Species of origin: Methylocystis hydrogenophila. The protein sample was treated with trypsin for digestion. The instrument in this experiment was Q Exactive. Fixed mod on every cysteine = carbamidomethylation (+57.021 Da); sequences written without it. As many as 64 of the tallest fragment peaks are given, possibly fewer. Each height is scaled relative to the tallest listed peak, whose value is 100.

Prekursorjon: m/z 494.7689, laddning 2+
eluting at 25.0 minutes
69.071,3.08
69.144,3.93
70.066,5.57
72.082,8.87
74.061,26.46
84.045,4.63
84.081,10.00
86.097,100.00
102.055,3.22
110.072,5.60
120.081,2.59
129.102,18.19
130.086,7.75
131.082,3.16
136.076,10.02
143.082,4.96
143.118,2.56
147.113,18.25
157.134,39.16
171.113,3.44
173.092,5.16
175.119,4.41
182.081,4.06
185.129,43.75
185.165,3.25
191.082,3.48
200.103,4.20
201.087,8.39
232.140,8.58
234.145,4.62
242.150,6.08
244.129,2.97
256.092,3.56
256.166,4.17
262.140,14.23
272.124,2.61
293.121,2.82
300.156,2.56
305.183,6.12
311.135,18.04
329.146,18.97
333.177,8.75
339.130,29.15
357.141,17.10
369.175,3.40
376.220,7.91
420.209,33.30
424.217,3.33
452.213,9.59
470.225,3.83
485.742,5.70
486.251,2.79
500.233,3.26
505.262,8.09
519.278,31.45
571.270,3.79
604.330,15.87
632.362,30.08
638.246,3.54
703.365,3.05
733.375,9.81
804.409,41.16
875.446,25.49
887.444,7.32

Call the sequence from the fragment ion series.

With a charge of 2+, the precursor at m/z 494.7689 amounts to 987.523 Da as a neutral molecule.

From a start of water plus a proton (19.018), the y ions read from the C-terminal end:
y1 147.113: +128.095 = K
y2 234.145: +87.032 = S
y3 305.183: +71.038 = A
y4 376.220: +71.037 = A
y5 505.262: +129.042 = E
y6 604.330: +99.068 = V
y7 733.375: +129.045 = E
y8 804.409: +71.034 = A
y9 875.446: +71.037 = A
Delta mass, final y ion to intact peptide (MH+): 113.08 = L/I

b ladder as read from the N-terminus, with a proton (1.007) as the base:
b2 185.129: +184.122 = maybe A + L/I; order not shown
b3 256.166: +71.037 = A

Match: IAAEVEAASK, calculated mass 987.524 Da. The steps do not tell L from I, so the letters chosen there are not shown by the ladders.

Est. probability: 0.99
Ion assignments:
- 86.097: imm(L/I)
- 185.129: b2
- 804.409: y8
- 157.134: a2
- 875.446: y9
- 147.113: y1
- 129.102: y1-H2O
- 604.330: y6
- 84.081: imm(K-NH3)
- 733.375: y7
- 72.082: imm(V)
- 201.087: internal-AE
- 505.262: y5
- 376.220: y4
- 130.086: y1-NH3
- 305.183: y3
- 173.092: internal-AE-CO
- 143.082: internal-AA
- 84.045: imm(E-H2O)
- 234.145: y2
- 256.166: b3
- 102.055: imm(E)
- 244.129: y5-H2O^2
- 486.251: precursor-NH3^2
- 272.124: internal-AAE
- 300.156: internal-AEV